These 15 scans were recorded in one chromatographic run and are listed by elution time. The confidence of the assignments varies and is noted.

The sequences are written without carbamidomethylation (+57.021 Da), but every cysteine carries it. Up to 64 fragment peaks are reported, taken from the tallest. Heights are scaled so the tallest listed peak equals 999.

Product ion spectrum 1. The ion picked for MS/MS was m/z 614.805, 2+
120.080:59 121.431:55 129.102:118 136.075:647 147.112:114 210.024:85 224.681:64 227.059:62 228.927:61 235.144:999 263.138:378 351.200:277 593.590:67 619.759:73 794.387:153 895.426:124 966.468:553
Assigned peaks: 129.102 -> y1-H2O; 136.075 -> immonium Y; 147.112 -> y1; 235.144 -> a2; 263.138 -> b2; 794.387 -> y8; 895.426 -> y9; 966.468 -> y10
Leading candidate: YVATGSSDTSIK - probable, 90%
Elemental formula: C52H85N13O21 | Intensity explained: 79% | Order not fixed by the main ion series: Y1-V2, G5-I11

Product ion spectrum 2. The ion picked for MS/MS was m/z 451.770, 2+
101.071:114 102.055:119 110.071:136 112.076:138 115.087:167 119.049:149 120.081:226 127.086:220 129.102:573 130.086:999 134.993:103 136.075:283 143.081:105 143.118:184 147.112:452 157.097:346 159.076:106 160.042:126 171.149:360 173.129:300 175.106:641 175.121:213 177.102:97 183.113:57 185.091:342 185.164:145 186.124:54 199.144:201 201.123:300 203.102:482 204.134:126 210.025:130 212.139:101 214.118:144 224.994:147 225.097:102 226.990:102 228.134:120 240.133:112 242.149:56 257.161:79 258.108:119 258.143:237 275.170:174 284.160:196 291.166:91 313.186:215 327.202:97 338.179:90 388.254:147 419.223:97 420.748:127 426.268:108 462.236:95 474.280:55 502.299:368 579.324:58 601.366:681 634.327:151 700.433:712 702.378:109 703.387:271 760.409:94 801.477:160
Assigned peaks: 101.071 -> immonium Q; 129.102 -> y1-H2O; 130.086 -> y1-NH3; 147.112 -> y1; 171.149 -> VV-CO internal; 173.129 -> TV-CO internal; 175.106 -> a2; 183.113 -> TV-H2O internal; 185.091 -> b2-H2O; 186.124 -> VN-CO internal; 199.144 -> VV internal; 201.123 -> TV internal; 203.102 -> b2; 214.118 -> VN internal; 228.134 -> NL internal; 242.149 -> LQ internal; 257.161 -> y2-H2O; 258.143 -> y2-NH3; 275.170 -> y2; 284.160 -> b3-H2O; 313.186 -> VVN internal; 327.202 -> VNL internal; 388.254 -> y3; 426.268 -> VVNL internal; 502.299 -> y4; 601.366 -> y5; 700.433 -> y6; 801.477 -> y7
Leading candidate: TTVVNLQK - secure, 99%
Elemental formula: C39H71N11O13 | Intensity explained: 62% | Order not fixed by the main ion series: none

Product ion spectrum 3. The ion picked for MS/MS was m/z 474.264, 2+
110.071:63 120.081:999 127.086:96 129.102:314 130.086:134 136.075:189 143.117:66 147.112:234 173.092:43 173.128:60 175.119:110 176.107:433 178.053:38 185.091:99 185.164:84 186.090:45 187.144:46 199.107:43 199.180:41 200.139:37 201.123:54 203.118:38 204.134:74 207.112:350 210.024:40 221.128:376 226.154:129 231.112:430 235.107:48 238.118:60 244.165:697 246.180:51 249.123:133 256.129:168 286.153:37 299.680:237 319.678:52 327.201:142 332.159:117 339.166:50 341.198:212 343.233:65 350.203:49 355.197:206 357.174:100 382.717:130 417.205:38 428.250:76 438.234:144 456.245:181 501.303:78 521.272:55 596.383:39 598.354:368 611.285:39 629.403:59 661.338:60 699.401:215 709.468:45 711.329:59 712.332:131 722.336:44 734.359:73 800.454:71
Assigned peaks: 120.081 -> immonium F; 129.102 -> y1-H2O; 130.086 -> y1-NH3; 147.112 -> y1; 185.091 -> PS internal; 199.107 -> TP internal; 221.128 -> a2; 226.154 -> y2-H2O; 231.112 -> b2-H2O; 238.118 -> PSA-H2O internal; 244.165 -> y2; 249.123 -> b2; 256.129 -> PSA internal; 299.680 -> y6++; 332.159 -> b3-H2O; 341.198 -> y7-H2O++; 343.233 -> y3; 350.203 -> y7++; 355.197 -> PSAV internal; 357.174 -> TPSA internal; 501.303 -> y5; 598.354 -> y6; 699.401 -> y7; 800.454 -> y8
Leading candidate: FTTPSAVPK - secure, 98%
Elemental formula: C44H70N10O13 | Intensity explained: 62% | Order not fixed by the main ion series: S5-A6

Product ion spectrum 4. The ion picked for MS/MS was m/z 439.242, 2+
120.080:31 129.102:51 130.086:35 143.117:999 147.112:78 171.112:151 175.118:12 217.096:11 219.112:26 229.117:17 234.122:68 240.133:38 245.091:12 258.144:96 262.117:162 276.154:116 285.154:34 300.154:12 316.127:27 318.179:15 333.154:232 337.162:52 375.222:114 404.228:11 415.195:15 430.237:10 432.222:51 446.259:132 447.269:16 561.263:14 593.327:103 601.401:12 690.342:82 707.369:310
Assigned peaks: 120.080 -> immonium F; 129.102 -> y1-H2O; 130.086 -> y1-NH3; 143.117 -> a2; 147.112 -> y1; 171.112 -> b2; 219.112 -> FA internal; 229.117 -> VE internal; 234.122 -> NF-CO internal; 258.144 -> y2-H2O; 262.117 -> NF internal; 276.154 -> y2; 285.154 -> b3; 300.154 -> AVE internal; 318.179 -> FAV internal; 333.154 -> NFA internal; 375.222 -> y3; 404.228 -> a4; 415.195 -> b4-NH3; 430.237 -> precursor-H2O++; 432.222 -> b4; 446.259 -> y4; 593.327 -> y5; 690.342 -> y6-NH3; 707.369 -> y6
Leading candidate: GINFAVEK - probable, 95%
Elemental formula: C40H64N10O12 | Intensity explained: 94% | Order not fixed by the main ion series: G1-I2

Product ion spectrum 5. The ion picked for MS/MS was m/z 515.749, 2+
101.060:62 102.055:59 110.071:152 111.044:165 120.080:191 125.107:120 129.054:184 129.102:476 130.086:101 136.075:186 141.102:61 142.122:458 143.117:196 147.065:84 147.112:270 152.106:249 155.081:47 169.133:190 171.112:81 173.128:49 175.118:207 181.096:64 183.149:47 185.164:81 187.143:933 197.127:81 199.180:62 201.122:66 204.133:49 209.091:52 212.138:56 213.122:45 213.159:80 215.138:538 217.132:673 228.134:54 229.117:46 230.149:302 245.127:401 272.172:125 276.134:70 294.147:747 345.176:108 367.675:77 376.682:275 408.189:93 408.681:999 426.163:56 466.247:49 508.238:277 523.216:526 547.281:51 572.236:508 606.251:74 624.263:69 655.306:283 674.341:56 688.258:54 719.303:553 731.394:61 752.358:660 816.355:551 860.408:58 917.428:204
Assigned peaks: 120.080 -> immonium F; 129.102 -> y1-H2O; 130.086 -> y1-NH3; 136.075 -> immonium Y; 147.112 -> y1; 187.143 -> a2; 197.127 -> b2-H2O; 215.138 -> b2; 217.132 -> PF-CO internal; 230.149 -> y2-CH4SO; 245.127 -> PF internal; 276.134 -> y2-H2O; 294.147 -> y2; 345.176 -> y3-CH4SO; 376.682 -> y6-CH4SO++; 408.189 -> PFY internal; 408.681 -> y6++; 426.163 -> FYD internal; 508.238 -> y4-CH4SO; 523.216 -> PFYD internal; 572.236 -> y4; 655.306 -> y5-CH4SO; 719.303 -> y5; 752.358 -> y6-CH4SO; 816.355 -> y6
Leading candidate: LTPFYDM(+15.99)K - probable, 85%
Elemental formula: C48H71N9O14S | Intensity explained: 71% | Order not fixed by the main ion series: L1-T2, Y5-D6

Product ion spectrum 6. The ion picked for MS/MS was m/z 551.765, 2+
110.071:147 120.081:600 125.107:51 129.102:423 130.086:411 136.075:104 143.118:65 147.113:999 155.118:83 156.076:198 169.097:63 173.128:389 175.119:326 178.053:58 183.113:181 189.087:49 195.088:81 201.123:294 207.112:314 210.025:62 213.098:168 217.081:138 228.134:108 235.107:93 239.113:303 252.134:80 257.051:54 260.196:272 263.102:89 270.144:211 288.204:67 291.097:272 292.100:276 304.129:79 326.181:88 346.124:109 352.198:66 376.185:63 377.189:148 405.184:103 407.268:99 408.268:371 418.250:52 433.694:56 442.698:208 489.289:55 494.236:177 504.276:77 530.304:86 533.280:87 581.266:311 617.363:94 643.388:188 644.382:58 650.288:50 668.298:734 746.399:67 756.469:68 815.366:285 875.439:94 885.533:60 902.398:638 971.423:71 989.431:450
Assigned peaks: 120.081 -> immonium F; 173.128 -> a2; 175.119 -> y1; 183.113 -> b2-H2O; 201.123 -> b2; 207.112 -> SF-CO internal; 235.107 -> SF internal; 263.102 -> FD internal; 270.144 -> b3-H2O; 442.698 -> y8-H2O++; 494.236 -> y4; 581.266 -> y5; 650.288 -> y6-H2O; 668.298 -> y6; 815.366 -> y7; 902.398 -> y8; 971.423 -> y9-H2O; 989.431 -> y9
Leading candidate: LSSFSSGFDR - probable, 90%
Elemental formula: C48H71N13O17 | Intensity explained: 45% | Order not fixed by the main ion series: G7-D9

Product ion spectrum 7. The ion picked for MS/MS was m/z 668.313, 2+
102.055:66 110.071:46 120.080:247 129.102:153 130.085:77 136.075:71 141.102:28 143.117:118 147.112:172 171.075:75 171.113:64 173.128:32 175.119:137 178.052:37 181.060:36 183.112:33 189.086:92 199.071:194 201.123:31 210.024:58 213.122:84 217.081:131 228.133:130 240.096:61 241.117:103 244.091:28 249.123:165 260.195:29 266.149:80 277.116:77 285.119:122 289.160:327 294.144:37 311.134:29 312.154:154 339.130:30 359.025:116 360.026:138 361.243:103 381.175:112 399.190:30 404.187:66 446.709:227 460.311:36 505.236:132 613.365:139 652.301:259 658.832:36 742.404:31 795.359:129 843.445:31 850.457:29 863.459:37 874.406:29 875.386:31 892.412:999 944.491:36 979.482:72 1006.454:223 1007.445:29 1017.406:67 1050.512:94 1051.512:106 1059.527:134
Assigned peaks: no ion series assigned
Leading candidate: no peptide assigned

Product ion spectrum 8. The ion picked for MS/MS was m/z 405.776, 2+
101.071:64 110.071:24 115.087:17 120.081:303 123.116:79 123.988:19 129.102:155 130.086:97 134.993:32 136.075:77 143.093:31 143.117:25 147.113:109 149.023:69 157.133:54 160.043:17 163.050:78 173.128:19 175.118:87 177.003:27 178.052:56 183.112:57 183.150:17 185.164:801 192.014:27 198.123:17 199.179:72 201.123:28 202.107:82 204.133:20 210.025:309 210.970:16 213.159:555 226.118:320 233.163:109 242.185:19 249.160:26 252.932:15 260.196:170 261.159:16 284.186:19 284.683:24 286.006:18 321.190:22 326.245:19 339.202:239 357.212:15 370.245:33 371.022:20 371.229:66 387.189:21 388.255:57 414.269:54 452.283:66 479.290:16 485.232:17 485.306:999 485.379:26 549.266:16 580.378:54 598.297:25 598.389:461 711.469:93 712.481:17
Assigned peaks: 101.071 -> immonium Q; 129.102 -> y1-H2O; 130.086 -> y1-NH3; 147.113 -> y1; 185.164 -> a2; 198.123 -> PQ-CO internal; 213.159 -> b2; 226.118 -> PQ internal; 242.185 -> y2-H2O; 260.196 -> y2; 326.245 -> b3; 339.202 -> IPQ internal; 370.245 -> y3-H2O; 371.229 -> y3-NH3; 388.255 -> y3; 452.283 -> LIPQ internal; 485.306 -> y4; 598.389 -> y5; 711.469 -> y6
Leading candidate: VLIPQLK - probable, 90%
Elemental formula: C39H71N9O9 | Intensity explained: 67% | Order not fixed by the main ion series: none

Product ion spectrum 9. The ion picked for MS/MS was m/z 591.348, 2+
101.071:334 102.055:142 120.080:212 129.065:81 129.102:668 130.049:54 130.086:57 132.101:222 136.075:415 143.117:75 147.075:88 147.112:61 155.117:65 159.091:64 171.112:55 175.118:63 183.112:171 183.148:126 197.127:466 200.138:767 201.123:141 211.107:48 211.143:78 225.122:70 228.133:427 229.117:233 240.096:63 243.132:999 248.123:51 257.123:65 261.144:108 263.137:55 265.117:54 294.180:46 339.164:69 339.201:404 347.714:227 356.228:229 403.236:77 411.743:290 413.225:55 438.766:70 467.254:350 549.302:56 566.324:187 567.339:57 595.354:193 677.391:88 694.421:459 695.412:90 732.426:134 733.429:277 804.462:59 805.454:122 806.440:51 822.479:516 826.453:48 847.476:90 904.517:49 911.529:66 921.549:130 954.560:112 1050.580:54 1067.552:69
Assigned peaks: 101.071 -> immonium Q; 102.055 -> immonium E; 132.101 -> y1; 183.148 -> PL-CO internal; 200.138 -> a2; 201.123 -> VE-CO internal; 211.107 -> b2-NH3; 211.143 -> PL internal; 228.133 -> b2; 229.117 -> VE internal; 243.132 -> y2-H2O; 257.123 -> QQ internal; 261.144 -> y2; 339.201 -> b3-NH3; 347.714 -> b6++; 356.228 -> b3; 411.743 -> b7++; 566.324 -> PLQQV internal; 677.391 -> b6-NH3; 694.421 -> b6; 804.462 -> b7-H2O; 805.454 -> b7-NH3; 822.479 -> b7; 904.517 -> b8-NH3; 921.549 -> b8; 954.560 -> y8; 1050.580 -> b9
Leading candidate: NLKPLQQVEI - probable, 90%
Elemental formula: C53H92N14O16 | Intensity explained: 59% | Order not fixed by the main ion series: N1-L2, P4-Q6

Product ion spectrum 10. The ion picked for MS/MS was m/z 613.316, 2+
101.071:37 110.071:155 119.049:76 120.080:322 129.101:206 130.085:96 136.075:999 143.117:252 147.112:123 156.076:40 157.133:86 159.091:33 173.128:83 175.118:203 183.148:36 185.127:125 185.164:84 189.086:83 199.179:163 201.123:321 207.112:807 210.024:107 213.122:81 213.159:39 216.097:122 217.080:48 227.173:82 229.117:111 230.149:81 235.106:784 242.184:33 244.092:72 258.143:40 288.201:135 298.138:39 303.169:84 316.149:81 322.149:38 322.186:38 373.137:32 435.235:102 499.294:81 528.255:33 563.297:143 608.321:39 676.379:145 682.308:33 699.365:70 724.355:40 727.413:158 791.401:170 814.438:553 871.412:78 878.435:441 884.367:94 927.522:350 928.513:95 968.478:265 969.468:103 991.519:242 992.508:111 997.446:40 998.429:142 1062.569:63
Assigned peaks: 101.071 -> immonium Q; 136.075 -> immonium Y; 157.133 -> AL-CO internal; 173.128 -> LS-CO internal; 175.118 -> y1; 185.127 -> AL internal; 201.123 -> LS internal; 207.112 -> a2; 229.117 -> DI internal; 235.106 -> b2; 298.138 -> LSD-H2O internal; 316.149 -> LSD internal; 322.149 -> y2; 435.235 -> y3; 499.294 -> y4-CH4SO; 563.297 -> y4; 676.379 -> y5; 791.401 -> b7; 814.438 -> y7-CH4SO; 878.435 -> y7; 927.522 -> y8-CH4SO; 991.519 -> y8; 1062.569 -> y9
Leading candidate: YALSDIQLM(+15.99)R - secure, 99%
Elemental formula: C53H88N14O17S | Intensity explained: 60% | Order not fixed by the main ion series: S4-D5

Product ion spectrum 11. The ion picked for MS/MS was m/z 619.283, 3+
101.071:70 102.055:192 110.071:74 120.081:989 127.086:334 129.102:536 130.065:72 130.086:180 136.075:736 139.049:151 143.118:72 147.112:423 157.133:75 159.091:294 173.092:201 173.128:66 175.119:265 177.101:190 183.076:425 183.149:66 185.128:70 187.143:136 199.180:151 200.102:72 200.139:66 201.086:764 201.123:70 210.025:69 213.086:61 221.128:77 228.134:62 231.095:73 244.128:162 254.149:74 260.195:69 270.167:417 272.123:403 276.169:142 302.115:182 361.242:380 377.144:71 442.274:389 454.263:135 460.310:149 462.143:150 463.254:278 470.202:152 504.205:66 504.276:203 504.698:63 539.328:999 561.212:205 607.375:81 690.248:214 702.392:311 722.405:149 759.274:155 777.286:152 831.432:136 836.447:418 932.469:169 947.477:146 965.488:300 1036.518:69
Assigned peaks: no ion series assigned
Leading candidate: none found

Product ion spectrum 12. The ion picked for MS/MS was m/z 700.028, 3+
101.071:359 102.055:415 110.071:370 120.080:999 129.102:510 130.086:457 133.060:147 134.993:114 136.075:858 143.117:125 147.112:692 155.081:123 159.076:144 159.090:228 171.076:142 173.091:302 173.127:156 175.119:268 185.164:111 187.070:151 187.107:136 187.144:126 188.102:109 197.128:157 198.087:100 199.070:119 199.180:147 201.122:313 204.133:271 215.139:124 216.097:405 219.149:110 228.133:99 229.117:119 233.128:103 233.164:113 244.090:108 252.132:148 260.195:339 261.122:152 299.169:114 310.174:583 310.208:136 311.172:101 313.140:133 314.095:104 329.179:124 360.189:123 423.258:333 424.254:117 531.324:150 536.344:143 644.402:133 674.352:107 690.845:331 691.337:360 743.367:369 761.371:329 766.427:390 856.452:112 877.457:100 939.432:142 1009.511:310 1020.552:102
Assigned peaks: 101.071 -> immonium Q; 102.055 -> immonium E; 129.102 -> y1-H2O; 130.086 -> y1-NH3; 136.075 -> immonium Y; 147.112 -> y1; 233.128 -> a2; 261.122 -> b2; 310.174 -> y2; 310.208 -> PVL internal; 329.179 -> ISQ internal; 360.189 -> b3; 423.258 -> y3; 424.254 -> PVLN internal; 536.344 -> y4; 674.352 -> b6; 743.367 -> b7-H2O; 761.371 -> b7; 766.427 -> y6; 856.452 -> b8-H2O; 877.457 -> y7-NH3; 1009.511 -> y8
Leading candidate: YPVLNSSISQDQTEIIYK - secure, 99%
Elemental formula: C94H148N22O32 | Intensity explained: 46% | Order not fixed by the main ion series: Y1-P2, L4-S6, I8-Q10, D11-Q12, T13-E14

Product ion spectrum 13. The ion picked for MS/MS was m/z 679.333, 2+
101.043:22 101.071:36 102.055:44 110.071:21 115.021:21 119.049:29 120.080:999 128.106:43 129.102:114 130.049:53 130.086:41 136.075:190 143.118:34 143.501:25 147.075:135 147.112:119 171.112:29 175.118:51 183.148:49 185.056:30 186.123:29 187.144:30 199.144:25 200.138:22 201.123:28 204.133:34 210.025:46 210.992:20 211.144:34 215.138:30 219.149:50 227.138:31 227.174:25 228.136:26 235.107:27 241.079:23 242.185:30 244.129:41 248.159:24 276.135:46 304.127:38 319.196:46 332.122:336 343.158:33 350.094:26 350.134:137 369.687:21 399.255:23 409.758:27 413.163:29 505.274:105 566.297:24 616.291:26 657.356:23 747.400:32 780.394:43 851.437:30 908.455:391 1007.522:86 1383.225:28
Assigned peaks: no ion series assigned
Leading candidate: unidentified

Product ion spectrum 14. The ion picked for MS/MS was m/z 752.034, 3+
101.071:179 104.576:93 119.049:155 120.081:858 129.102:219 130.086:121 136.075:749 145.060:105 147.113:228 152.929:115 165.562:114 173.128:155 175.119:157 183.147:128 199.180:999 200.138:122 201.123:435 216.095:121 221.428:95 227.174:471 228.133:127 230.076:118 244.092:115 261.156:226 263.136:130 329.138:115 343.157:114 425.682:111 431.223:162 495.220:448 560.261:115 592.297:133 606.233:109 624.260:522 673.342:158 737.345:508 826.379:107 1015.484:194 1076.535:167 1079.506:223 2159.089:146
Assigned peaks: 101.071 -> immonium Q; 129.102 -> y1-H2O; 130.086 -> y1-NH3; 136.075 -> immonium Y; 147.113 -> y1; 173.128 -> SL-CO internal; 199.180 -> a2; 200.138 -> QV-CO internal; 201.123 -> SL internal; 227.174 -> b2; 228.133 -> QV internal; 230.076 -> DN internal; 244.092 -> DQ internal; 261.156 -> y2; 431.223 -> y4-CH4SO; 495.220 -> y4; 592.297 -> b5; 624.260 -> y5; 737.345 -> y6; 1076.535 -> b9; 1079.506 -> y9
Leading candidate: LIYDSLDQQVDNLIESM(+15.99)NK - secure, 98%
Elemental formula: C96H156N24O36S | Intensity explained: 66% | Order not fixed by the main ion series: Y3-S5, L6-Q9, D11-L13, S16-M17

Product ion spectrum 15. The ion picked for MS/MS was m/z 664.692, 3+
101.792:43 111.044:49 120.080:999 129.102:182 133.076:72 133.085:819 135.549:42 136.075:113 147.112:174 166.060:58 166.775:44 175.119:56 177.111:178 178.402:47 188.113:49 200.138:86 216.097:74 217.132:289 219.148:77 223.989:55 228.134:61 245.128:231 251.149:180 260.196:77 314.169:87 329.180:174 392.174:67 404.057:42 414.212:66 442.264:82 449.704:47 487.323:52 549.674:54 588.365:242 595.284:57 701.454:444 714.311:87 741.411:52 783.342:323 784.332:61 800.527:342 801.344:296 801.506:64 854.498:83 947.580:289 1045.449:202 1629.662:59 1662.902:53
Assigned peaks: 120.080 -> immonium F; 129.102 -> y1-H2O; 136.075 -> immonium Y; 147.112 -> y1; 200.138 -> NL-CO internal; 216.097 -> TN internal; 217.132 -> PF-CO internal; 228.134 -> NL internal; 245.128 -> PF internal; 251.149 -> b2; 260.196 -> y2; 329.180 -> LTN internal; 392.174 -> b7-H2O++; 414.212 -> b3; 442.264 -> LTNL internal; 449.704 -> b8++; 487.323 -> y4; 588.365 -> y5; 701.454 -> y6; 714.311 -> b6; 783.342 -> b7-H2O; 784.332 -> b7-NH3; 800.527 -> y7; 801.344 -> b7; 947.580 -> y8; 1045.449 -> b9
Leading candidate: IHYENGSPFFVLTNLLK - secure, 99%
Elemental formula: C95H142N22O25 | Intensity explained: 71% | Order not fixed by the main ion series: I1-H2, E4-G6, N14-L15

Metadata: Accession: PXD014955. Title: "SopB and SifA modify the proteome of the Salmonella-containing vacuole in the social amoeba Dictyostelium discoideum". The study covers Dictyostelium discoideum and Salmonella enterica subsp. enterica serovar Typhimurium str. 14028S. The study asks how the Salmonella Typhimurium effectors SopB and SifA remodel the Salmonella-containing vacuole in the amoeba Dictyostelium discoideum. Fractions enriched in the vacuoles were isolated from amoebae infected with wild-type, sopB or sifA bacteria and analysed by gel-fractionated shotgun proteomics. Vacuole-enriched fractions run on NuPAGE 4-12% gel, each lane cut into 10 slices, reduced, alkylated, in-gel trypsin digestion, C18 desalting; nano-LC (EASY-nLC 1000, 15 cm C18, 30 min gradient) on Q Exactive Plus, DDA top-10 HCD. The sample: fraction: gel slice 5. The digest was prepared with trypsin. Fragmented using HCD.